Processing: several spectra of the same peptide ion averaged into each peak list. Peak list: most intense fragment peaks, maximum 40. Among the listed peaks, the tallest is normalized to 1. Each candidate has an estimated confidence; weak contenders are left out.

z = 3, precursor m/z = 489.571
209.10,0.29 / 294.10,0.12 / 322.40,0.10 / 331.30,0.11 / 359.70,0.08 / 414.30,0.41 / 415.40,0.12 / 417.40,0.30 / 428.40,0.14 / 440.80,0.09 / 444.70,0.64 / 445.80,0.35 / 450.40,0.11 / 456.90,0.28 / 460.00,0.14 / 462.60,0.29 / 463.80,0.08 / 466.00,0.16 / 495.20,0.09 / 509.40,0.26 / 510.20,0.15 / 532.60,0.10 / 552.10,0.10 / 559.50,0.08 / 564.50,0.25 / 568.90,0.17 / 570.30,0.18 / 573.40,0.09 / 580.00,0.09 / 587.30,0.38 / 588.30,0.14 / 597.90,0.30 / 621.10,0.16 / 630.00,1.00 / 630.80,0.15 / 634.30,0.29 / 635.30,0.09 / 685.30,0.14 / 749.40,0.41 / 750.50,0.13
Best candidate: AHLQHMDGVM[Oxidation]VGR - almost certain
PTMs: oxidation on M10; Chemical formula: C60H99N21O18S2; Stretches of unproven order: A1-H2, G8-V9, V11-R13
Assigned peaks:
331.30,y(3)
634.30,y(6)
749.40,y(7)
440.80,y(8)^2+
509.40,y(9)^2+
573.40,y(10)^2+
630.00,y(11)^2+
209.10,b(2)
450.40,b(4)
587.30,b(5)
359.70,b(6)^2+
417.40,b(7)^2+
495.20,b(9)^2+
568.90,b(10)^2+
570.30,b(5)-NH3
294.10,a(3) or b(5)^2+
588.30,b(5) isotope
635.30,y(6) isotope
750.50,y(7) isotope

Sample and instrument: Sample: Escherichia coli. Dissociation method: CID. The fragment scans are low resolution (about ±0.5 m/z).